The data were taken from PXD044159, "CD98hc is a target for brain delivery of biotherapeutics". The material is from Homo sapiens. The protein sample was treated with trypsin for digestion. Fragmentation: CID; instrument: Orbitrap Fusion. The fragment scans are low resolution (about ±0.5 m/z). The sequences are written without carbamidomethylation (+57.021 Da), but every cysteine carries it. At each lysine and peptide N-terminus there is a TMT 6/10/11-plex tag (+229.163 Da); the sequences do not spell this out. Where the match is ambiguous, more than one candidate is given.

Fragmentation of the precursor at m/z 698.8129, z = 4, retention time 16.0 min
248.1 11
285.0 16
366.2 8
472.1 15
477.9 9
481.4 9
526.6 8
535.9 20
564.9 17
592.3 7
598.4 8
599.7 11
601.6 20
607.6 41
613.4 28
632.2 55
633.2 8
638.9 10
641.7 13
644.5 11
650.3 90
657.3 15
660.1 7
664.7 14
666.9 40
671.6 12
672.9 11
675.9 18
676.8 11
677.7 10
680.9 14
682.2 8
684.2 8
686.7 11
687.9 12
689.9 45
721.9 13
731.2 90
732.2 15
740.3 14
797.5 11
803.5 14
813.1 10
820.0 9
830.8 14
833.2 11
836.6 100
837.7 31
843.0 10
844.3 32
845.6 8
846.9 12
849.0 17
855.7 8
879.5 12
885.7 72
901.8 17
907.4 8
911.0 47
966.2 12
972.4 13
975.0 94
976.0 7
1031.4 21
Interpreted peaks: 472.1 = y3, 632.2 = y4, 731.2 = y5, 366.2 = y5²⁺, 844.3 = y6, 972.4 = y7, 675.9 = y10²⁺, 740.3 = y11²⁺, 599.7 = b8²⁺, 657.3 = b9²⁺, 721.9 = b10²⁺, 803.5 = b11²⁺, 846.9 = b12²⁺, 911.0 = b13²⁺, 607.6 = b13³⁺, 975.0 = b14²⁺, 650.3 = b14³⁺, 1031.4 = b15²⁺, 535.9 = b7²⁺ or b11³⁺, 633.2 = y4 M+1, 732.2 = y5 M+1
Best match: HFATSCHQDEYSQQIVCHCR
Est. probability: 0.99
Modifications: only the fixed ones | Molecular formula: C113[13C]4H175N36[15N]O37S3 | Precursor error: +0.3 ppm | Matched intensity: 47% | Bonds covered: 10 of 19 | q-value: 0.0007 | Source protein: Laminin subunit beta-2 (LAMB2, P55268)